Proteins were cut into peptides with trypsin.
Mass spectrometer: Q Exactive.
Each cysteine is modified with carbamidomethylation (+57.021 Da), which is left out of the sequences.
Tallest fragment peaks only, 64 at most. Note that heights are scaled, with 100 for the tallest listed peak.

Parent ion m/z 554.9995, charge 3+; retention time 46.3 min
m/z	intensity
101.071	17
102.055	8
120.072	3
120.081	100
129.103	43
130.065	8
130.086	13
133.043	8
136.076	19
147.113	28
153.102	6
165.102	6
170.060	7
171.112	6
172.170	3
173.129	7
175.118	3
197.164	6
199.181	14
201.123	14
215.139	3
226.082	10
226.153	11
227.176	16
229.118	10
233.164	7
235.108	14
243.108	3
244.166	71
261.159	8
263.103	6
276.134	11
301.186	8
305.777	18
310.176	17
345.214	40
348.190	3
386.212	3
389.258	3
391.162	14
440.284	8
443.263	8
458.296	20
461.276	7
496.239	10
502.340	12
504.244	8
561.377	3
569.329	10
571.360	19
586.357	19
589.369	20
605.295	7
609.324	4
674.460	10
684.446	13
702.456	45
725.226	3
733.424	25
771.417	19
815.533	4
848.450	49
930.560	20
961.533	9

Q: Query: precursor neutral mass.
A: Neutral mass: 1661.977 Da; formula: (m/z − 1.00728) × 3.

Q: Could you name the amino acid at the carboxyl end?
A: It is lysine (K).

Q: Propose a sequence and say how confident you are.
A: KLFLSLLDFQITPK 99%

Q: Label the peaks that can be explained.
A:
147.113	y1+
244.166	y2+
345.214	y3+
458.296	y4+
586.357	y5+
733.424	y6+
848.450	y7+
961.533	y8+
389.258	b3+
502.340	b4+
589.369	b5+
702.456	b6+
815.533	b7+
930.560	b8+
129.103	y1-H2O+
130.086	y1-NH3+
226.153	y2-H2O+
440.284	y4-H2O+
569.329	y5-NH3+
571.360	b5-H2O+
684.446	b6-H2O+
561.377	a5+
674.460	a6+
173.129	int LS-CO
199.181	int LL-CO
201.123	int LS
215.139	int IT
227.176	int LL
229.118	int LD
233.164	int LF-CO
235.108	int DF-CO
261.159	int LF
263.103	int DF
276.134	int FQ
348.190	int FLS
391.162	int DFQ
461.276	int LFLS
504.244	int LDFQ
101.071	imm Q
120.081	imm F